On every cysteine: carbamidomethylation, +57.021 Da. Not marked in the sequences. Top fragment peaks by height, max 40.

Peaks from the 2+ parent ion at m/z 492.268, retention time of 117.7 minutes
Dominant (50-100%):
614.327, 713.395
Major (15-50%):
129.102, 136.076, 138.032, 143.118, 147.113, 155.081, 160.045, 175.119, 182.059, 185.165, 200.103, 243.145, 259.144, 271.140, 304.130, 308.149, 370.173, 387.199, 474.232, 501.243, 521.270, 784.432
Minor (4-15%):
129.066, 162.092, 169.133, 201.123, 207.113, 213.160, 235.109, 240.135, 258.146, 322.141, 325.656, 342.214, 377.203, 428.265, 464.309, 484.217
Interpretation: AGAAVINPDR, 99%
Modifications: none
Calculated mass: 982.5196 Da
Backbone bonds with an ion: 7 of 9
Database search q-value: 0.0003
Protein match: KsdD-like steroid dehydrogenase Rv0785 (Rv0785, P71838)
Order taken from the database: A1-G2, P8-D9
Annotation: 129.07 b2+, 175.12 y1+, 185.17 internal-VI-CO, 200.10 b3+, 213.16 internal-VI, 243.15 a4+, 271.14 b4+, 370.17 y3-NH3+, 387.20 y3+, 484.22 y4-NH3+, 501.24 y4+, 614.33 y5+, 713.40 y6+, 784.43 y7+

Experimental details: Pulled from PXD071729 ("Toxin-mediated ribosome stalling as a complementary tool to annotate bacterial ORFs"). The sample was taken from Mycobacterium tuberculosis H37Rv. Digest: trypsin. Measurements were performed with Orbitrap Eclipse as the instrument.